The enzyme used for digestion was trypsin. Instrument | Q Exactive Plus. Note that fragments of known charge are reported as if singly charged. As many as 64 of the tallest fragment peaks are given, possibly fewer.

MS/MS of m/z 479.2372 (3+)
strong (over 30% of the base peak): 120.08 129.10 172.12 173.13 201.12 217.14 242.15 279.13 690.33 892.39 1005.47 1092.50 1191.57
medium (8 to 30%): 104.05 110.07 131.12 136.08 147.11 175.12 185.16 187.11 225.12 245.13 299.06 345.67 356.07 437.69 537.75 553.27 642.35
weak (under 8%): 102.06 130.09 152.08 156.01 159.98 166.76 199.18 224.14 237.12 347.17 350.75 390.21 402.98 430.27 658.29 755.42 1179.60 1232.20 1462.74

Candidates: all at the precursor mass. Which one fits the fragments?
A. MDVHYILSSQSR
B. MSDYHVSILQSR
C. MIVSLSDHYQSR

The peptide is MIVSLSDHYQSR (C).

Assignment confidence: 0.99
Matched peaks:
* 104.05 = imm M
* 110.07 = imm H
* 136.08 = imm Y
* 173.13 = int(SL-28)
* 175.12 = y1
* 187.11 = int(VS)
* 201.12 = int(SL)
* 217.14 = a2
* 245.13 = b2
* 345.67 = y5^2
* 390.21 = y3
* 437.69 = y7-18^2
* 537.75 = y9-18^2
* 553.27 = y4
* 690.33 = y5
* 892.39 = y7
* 1005.47 = y8
* 1092.50 = y9
* 1191.57 = y10